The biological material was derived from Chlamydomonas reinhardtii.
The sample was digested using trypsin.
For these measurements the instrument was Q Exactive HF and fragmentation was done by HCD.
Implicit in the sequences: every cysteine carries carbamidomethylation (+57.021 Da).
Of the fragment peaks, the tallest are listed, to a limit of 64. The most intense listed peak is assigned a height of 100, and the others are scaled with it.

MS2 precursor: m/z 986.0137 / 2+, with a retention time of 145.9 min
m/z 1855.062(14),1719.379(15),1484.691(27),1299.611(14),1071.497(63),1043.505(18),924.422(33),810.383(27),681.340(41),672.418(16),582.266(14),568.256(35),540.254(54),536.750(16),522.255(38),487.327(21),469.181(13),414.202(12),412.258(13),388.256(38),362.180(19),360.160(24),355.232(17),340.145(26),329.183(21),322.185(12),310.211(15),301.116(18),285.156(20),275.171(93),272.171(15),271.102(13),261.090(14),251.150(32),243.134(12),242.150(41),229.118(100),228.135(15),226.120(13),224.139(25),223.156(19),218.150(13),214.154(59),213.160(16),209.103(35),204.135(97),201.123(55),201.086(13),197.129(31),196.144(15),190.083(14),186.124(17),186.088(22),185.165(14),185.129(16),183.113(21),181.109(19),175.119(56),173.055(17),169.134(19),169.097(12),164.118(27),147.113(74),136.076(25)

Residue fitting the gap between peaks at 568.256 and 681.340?
Observed 113.084, residue mass 113.084, matched to leucine or isoleucine (L/I).

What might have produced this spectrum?
VEMAHLENFLDGQVLAGK (confidence 99%)

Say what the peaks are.
147.113  y1
204.135  y2
275.171  y3
388.256  y4
487.327  y5
229.118  b2
360.160  b3
568.256  b5
681.340  b6
810.383  b7
924.422  b8
1071.497  b9
1299.611  b11
1484.691  b13
186.124  y2-H2O
201.123  a2
1043.505  a9
173.055  DG internal
181.109  AH-CO internal
185.129  LA internal
185.165  VL-CO internal
186.088  GQ internal
209.103  AH internal
213.160  VL internal
223.156  HL-CO internal
228.135  QV internal
242.150  LAG internal
243.134  LE internal
251.150  HL internal
261.090  EM internal
285.156  GQV internal
301.116  DGQ internal
322.185  AHL internal
340.145  MAH internal
412.258  QVLA internal
414.202  LDGQ internal

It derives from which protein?
Uncharacterized protein (CHLRE_17g723200v5, A0A2K3CQF5), residues 404 to 421.

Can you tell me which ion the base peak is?
The signal at m/z 229.118 corresponds to b2, namely the first 2 residues (VE), charge 1+.